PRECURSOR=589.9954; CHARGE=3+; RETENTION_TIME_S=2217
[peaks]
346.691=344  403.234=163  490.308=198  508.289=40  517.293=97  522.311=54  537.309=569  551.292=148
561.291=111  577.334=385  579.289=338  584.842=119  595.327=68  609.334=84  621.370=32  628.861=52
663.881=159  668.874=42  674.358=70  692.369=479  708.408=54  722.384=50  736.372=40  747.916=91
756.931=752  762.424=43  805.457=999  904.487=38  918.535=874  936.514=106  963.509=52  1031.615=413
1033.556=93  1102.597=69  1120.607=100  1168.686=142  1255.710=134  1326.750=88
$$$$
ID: SAPSVASHLLIDSPFVK (0.99)
Mods: none
Bond coverage: 11 of 16
Precursor neutral mass: 1766.964 Da
Fragment matches:
  490.31 y4
  577.33 y5
  692.37 y6
  346.69 y6^2
  805.46 y7
  403.23 y7^2
  918.54 y8
  1031.62 y9
  1168.69 y10
  584.84 y10^2
  1255.71 y11
  1326.75 y12
  663.88 y12^2
  756.93 y14^2
  537.31 y15^3
  963.51 b10
  674.36 y6-18
  747.92 y14-18^2

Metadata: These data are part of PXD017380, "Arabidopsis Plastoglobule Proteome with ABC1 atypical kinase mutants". Derived from Arabidopsis thaliana. Sample conditions: strain: Col-0; time: 2.5 weeks growth; medium: soil, 16 hour photoperiod. Peptides were generated by digestion with trypsin. Spectrometer: Q Exactive.